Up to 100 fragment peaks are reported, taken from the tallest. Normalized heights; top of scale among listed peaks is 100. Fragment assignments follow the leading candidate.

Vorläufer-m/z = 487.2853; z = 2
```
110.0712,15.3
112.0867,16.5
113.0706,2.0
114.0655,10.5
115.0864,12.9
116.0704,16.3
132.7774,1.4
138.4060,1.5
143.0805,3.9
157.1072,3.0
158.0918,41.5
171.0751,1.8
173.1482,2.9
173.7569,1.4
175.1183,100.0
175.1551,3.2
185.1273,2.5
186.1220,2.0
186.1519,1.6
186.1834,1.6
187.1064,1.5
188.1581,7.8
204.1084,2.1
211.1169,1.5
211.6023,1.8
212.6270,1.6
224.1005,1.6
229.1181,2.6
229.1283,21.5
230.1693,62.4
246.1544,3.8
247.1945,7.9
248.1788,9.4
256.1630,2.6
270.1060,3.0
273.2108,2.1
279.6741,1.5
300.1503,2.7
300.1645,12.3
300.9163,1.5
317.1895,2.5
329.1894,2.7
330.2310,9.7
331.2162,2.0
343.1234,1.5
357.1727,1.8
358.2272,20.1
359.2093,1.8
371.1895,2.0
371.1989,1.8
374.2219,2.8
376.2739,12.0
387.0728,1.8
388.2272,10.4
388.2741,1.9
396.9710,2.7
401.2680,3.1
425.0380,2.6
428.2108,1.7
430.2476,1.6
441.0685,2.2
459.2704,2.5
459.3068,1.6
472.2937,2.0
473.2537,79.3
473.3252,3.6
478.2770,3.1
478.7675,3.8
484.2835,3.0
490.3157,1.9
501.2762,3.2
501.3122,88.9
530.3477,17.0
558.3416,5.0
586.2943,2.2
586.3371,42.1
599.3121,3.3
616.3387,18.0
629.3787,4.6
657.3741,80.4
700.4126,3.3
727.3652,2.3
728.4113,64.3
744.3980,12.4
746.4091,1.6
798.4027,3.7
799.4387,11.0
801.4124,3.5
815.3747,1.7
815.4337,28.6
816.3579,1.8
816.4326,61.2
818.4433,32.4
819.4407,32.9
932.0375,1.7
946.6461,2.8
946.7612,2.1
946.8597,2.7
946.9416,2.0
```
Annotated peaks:
y1	175.12
y5	501.31
b4	657.37
b2	473.25
b5	728.41
whole tag	230.17
b3	586.34
y1-NH3	158.09
y2-NH3	229.13
b1	358.23
y6	616.34
immonium R-NH3	112.09
internal AA-CO	115.09
y3-NH3	300.16
y4	388.23
a1	330.23
a3	558.34
a4	629.38
internal AA	143.08
precursor-NH3++	478.77
y2	246.15
a5	700.41
y6-NH3	599.31
precursor-H2O++	478.28
y1-H2O	157.11
y5-NH3	484.28
internal LAA	256.16
internal DL	229.12
y3	317.19
internal LA	185.13
internal DLAA	371.19
y4-NH3	371.20
Best hit: [TMT6plex]-QDLAAAR (near certain)
Formula: C38[13C]4H73N12[15N]O13
Calculated monoisotopic mass: 972.5555 Da
Precursor mass error: +0.5 ppm
Bonds covered: 6 of 6
Neutral mass: 972.556 Da
Residues whose order the peaks leave open: none

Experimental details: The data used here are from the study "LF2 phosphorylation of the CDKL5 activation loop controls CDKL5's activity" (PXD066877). This sample is of Chlamydomonas reinhardtii origin. The study asks how the kinase CDKL5 (LF5) is activated by LF2 and how its loss changes cilia in Chlamydomonas. Purified flagella from wild type and lf5 mutant cells, along with CDKL5 mutant and rescued strains, were compared by TMT-labelled proteomics and phosphoproteomics. Each run holds a TMT mix of several strains. Sample conditions: method: TMT 6-plex, Q Exactive Plus. The digestion used trypsin. Dissociation method: HCD.